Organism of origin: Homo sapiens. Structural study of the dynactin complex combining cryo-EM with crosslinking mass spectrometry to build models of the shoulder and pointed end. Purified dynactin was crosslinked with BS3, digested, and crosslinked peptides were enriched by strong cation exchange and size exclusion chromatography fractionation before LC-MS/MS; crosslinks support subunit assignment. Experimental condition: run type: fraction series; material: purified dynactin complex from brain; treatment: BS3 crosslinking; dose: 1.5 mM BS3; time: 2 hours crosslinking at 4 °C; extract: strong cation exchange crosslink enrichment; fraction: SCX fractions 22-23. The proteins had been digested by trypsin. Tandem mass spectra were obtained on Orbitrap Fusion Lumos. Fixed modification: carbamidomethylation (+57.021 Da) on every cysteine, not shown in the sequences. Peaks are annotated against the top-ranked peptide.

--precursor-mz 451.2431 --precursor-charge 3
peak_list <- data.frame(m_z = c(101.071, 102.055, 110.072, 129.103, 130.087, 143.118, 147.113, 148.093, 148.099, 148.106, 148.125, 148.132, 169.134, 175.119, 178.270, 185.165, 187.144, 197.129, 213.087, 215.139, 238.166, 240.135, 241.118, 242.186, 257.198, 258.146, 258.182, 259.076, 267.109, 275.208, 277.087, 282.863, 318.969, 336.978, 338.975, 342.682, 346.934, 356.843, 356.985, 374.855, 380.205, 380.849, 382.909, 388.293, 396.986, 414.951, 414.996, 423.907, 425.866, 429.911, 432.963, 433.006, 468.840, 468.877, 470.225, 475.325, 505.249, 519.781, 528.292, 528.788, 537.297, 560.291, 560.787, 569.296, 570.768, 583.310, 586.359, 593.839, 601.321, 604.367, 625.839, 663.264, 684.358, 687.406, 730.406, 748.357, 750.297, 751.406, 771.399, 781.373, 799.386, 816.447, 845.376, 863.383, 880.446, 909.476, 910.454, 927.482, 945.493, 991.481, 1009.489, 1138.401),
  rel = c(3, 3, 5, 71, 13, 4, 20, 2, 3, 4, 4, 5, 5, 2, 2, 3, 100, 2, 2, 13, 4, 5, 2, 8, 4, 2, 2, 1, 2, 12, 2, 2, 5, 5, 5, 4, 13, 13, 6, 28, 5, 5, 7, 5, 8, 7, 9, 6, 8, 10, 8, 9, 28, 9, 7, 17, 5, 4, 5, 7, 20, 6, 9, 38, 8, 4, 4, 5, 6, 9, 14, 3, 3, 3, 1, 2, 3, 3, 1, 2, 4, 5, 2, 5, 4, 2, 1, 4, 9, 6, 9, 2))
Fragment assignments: a(2) 187.144, y(1)-H2O 129.103, y(9)^2 569.296, y(9)-CH4SO^2 537.297, y(1) 147.113, y(4) 475.325, y(10)^2 625.839, y(1)-NH3 130.087, b(2) 215.139, y(2) 275.208, p-CH4SO^3 429.911, y(5) 604.367, y(8)-CH4SO 945.493, y(8) 1009.489, y(9)-NH3^2 560.787, internal LK 242.186, b(5) 601.321, y(9)-H2O^2 560.291, y(8)-H2O 991.481, y(3) 388.293, y(10)-CH4SO^2 593.839, y(8)^2 505.249, y(7)-CH4SO 816.447, internal KE-H2O 240.135, y(7) 880.446, y(2)-H2O 257.198, y(5)-H2O 586.359, b(5)-H2O 583.310, y(4)^2 238.166, y(6) 751.406, y(6)-CH4SO 687.406, b(6)-CH4SO 684.358, immonium E 102.055, b(6) 748.357, b(2)-H2O 197.129, internal EM(ox) 277.087, y(2)-NH3 258.182, internal KE 258.146, internal EM(ox)-H2O 259.076
Top candidate: TLKEEM(ox)ESLKK - 99%
PTMs: oxidation on M6
Molecular formula: C57H102N14O21S
Calculated mass: 1350.7065 Da
Precursor error: +0.7 ppm
Share of listed intensity explained: 61%
Bond coverage: 10 of 10
Protein: CTTNBP2 N-terminal-like protein (CTTNBP2NL, Q9P2B4)
Protein positions: 262-272
Organism: Homo sapiens
Stretches of unproven order: none